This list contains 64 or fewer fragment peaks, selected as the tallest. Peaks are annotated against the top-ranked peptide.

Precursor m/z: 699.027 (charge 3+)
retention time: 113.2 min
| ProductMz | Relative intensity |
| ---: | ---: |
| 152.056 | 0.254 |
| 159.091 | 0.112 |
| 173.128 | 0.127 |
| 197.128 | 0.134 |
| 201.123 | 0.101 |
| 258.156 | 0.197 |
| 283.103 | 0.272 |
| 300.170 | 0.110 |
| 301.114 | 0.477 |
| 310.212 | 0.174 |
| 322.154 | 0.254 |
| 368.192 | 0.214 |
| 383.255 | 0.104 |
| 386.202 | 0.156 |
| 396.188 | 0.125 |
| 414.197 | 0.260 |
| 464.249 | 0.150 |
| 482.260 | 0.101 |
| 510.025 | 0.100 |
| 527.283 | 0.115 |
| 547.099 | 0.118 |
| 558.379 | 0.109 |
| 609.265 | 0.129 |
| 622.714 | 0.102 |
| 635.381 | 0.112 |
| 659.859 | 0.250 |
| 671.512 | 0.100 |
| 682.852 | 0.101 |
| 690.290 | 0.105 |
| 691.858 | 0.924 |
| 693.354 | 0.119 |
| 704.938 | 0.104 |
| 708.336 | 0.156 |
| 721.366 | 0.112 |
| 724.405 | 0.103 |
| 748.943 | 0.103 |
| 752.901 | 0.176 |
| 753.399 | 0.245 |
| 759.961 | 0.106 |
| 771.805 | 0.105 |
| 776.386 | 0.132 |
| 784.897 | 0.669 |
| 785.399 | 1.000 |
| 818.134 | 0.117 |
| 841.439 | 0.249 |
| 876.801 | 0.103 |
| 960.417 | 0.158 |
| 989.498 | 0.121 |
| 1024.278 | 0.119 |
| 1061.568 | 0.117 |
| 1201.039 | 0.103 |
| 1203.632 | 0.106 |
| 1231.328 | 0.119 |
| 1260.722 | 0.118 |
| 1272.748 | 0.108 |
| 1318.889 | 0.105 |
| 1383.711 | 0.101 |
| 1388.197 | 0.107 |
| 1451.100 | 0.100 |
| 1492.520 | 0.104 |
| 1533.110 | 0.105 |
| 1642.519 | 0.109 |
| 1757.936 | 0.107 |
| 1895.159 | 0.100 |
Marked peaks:
  322.154 y2 +M[+15.9949]R
  609.265 y5 +TAD
  708.336 y6 +V
  960.417 y8 +DH
  691.858 y12 2+
  784.897 y13 2+ +W
  841.439 y14 2+ +I
  301.114 b3 +EGN
  414.197 b4 +L
  527.283 b5 +I
  258.156 y2-CH4SO
  659.859 y12-CH4SO 2+
  682.852 y12-H2O 2+
  752.901 y13-CH4SO 2+
  776.386 y13-NH3 2+
  283.103 b3-H2O
  396.188 b4-H2O
  386.202 a4
  693.354 precursor-NH3 3+
  310.212 internal-PVL
  159.091 W immonium
  753.399 y13-CH4SO 2+ M+1
  785.399 y13 2+ M+1
Rank 1: EGNLIWPVLLDHVTADM[+15.9949]R
Estimated probability: 90%
Calculated monoisotopic mass: 2094.0568 Da; Explained intensity: 58%; Bond coverage: 8 of 17; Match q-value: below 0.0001; Protein's organism: Chlamydomonas reinhardtii

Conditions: Sample origin: Chlamydomonas reinhardtii. Protease used: trypsin. Note that the instrument was Orbitrap Fusion.